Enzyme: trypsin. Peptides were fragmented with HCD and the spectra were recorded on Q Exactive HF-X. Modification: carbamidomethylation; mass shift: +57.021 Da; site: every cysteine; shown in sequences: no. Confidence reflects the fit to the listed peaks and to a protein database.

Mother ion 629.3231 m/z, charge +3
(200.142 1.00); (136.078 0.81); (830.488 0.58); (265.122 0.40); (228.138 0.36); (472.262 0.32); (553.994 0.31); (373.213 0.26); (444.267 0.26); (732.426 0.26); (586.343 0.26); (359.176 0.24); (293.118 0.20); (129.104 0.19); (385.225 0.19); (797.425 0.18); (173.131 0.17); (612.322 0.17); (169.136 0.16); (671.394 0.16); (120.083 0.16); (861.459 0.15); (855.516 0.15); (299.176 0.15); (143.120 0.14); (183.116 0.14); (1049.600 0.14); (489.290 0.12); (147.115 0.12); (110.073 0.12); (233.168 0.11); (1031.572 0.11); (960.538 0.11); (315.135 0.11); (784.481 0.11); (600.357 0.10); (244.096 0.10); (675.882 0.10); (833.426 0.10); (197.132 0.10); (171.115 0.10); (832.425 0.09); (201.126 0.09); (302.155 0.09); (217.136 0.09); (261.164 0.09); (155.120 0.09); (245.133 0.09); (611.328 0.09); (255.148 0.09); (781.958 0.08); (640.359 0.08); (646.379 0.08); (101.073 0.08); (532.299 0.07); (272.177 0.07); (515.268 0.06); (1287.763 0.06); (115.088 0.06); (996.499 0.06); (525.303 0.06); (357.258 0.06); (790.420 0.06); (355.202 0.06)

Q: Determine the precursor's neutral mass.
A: 1884.947 Da, calculated as (m/z − 1.00728) × 3.

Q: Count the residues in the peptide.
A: It has 18 residues.

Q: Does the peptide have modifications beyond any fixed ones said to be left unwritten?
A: No.

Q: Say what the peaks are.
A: Imm-H = 110.073, Imm-Y = 136.078, y2-NH3 = 255.148, a2 = 265.122, y2 = 272.177, b2 = 293.118, internal NEA = 315.135, y11 2+ = 525.303, y6 = 600.357, y13 2+ = 640.359, y7 = 671.394, y14 2+ = 675.882, y8 = 784.481, y16 2+ = 797.425, y9 = 855.516, y11 = 1049.600

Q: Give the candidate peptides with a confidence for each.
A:
  YENEAMVGHAIASAGIPR (prob. 0.99)

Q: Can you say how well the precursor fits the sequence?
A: Theoretical m/z = 629.3124, thus error = +17.1 ppm.

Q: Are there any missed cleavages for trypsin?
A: No missed sites.

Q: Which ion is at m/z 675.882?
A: What appears at m/z 675.882 is y14 2+, namely the last 14 residues (AMVGHAIASAGIPR), charge 2+.

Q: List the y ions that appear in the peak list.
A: y2, y6, y7, y8, y9, y11, y13, y14 and y16.